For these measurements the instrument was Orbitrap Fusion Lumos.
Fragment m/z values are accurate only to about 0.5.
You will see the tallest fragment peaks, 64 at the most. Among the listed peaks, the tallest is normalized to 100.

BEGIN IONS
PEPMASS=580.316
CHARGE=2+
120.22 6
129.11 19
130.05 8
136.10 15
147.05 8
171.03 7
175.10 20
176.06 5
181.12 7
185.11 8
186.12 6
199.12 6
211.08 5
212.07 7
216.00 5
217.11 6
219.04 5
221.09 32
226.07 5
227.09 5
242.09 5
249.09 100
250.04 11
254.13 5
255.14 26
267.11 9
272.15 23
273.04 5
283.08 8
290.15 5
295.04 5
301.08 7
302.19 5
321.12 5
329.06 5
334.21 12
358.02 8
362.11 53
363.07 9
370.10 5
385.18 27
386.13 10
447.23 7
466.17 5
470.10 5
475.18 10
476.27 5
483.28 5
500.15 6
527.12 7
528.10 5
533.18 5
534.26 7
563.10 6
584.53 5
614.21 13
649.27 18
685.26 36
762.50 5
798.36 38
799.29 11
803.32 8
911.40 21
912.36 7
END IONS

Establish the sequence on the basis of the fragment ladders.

The precursor has m/z 580.316 and charge 2+, which gives a neutral mass of 1158.617 Da.

y series from the C-terminal end, starting value H2O + H+ (19.018):
y1 175.10: +156.08 = R
y2 272.15: +97.05 = P
y3 385.18: +113.03 = L/I
y4 500.15: +114.97 = D
y5 614.21: +114.06 = N
y6 685.26: +71.05 = A
y7 798.36: +113.10 = L/I
y8 911.40: +113.04 = L/I
Spacing between the final y ion and MH+: 248.22 = possibly F + T, or M(+15.99) + T

For the b series, read from the N-terminus and start from a proton (1.007):
b2 249.09: +248.08 = possibly F + T, or M(+15.99) + T
b3 362.11: +113.02 = L/I
b4 475.18: +113.07 = L/I

Sequence with mass gaps: <gap 248.08>LLANDLPR. Mass does not tell L from I, so L stands for either.

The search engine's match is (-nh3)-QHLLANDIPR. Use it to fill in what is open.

The gap of 248.08 is (-nh3)-QH, calculated 248.091.
Total: 1158.615 Da calculated, 1158.617 Da from the precursor.

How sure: 99%
Peak assignments:
* 175.10 = y(1)
* 221.09 = a(2)
* 249.09 = b(2)
* 254.13 = y(2)-H2O
* 255.14 = y(2)-NH3
* 272.15 = y(2)
* 334.21 = a(3)
* 362.11 = b(3)
* 363.07 = b(3) M+1
* 385.18 = y(3)
* 386.13 = y(3) M+1
* 447.23 = a(4)
* 475.18 = b(4)
* 483.28 = y(4)-NH3
* 500.15 = y(4)
* 614.21 = y(5)
* 685.26 = y(6)
* 798.36 = y(7)
* 799.29 = y(7) M+1
* 911.40 = y(8)
* 912.36 = y(8) M+1